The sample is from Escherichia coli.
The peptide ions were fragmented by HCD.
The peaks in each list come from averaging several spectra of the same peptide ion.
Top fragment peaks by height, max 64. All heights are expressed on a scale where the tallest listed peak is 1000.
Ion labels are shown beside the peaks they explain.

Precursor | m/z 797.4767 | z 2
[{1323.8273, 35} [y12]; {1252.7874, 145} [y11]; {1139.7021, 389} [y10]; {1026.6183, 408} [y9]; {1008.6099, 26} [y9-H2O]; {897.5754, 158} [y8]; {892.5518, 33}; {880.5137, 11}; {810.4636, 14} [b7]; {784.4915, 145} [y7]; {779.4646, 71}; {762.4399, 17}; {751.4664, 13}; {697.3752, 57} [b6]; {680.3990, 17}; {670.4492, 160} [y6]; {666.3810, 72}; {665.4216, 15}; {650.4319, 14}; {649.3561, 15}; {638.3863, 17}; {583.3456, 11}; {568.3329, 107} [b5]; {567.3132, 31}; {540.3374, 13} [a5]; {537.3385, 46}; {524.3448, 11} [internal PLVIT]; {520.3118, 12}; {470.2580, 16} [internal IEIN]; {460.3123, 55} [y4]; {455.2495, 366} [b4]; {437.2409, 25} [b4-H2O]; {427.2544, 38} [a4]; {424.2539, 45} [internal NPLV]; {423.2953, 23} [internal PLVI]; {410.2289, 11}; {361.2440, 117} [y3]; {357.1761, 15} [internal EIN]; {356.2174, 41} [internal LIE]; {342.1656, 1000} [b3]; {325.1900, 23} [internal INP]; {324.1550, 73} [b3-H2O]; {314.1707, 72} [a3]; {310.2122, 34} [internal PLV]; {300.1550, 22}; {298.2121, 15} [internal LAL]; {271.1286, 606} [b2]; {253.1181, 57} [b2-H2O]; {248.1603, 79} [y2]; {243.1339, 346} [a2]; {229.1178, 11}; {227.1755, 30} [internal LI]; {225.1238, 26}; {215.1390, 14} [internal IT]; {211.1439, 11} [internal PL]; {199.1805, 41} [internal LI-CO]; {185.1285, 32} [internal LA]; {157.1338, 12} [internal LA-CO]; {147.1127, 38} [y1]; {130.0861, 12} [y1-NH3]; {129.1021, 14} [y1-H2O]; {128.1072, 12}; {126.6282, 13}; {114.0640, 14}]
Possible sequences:
1) (ac)-DLALIEINPLVITK: 99%
PTMs: acetylation on the N-terminus; Formula: C74H128N16O22; Calculated mass: 1592.9389 Da; Share of listed intensity explained: 91%; Protein match: Succinate--CoA ligase [ADP-forming] subunit beta (sucC, P0A836); Location: 192-205; Species: Escherichia coli; Order not shown by the fragments: D1-L2, P9-L10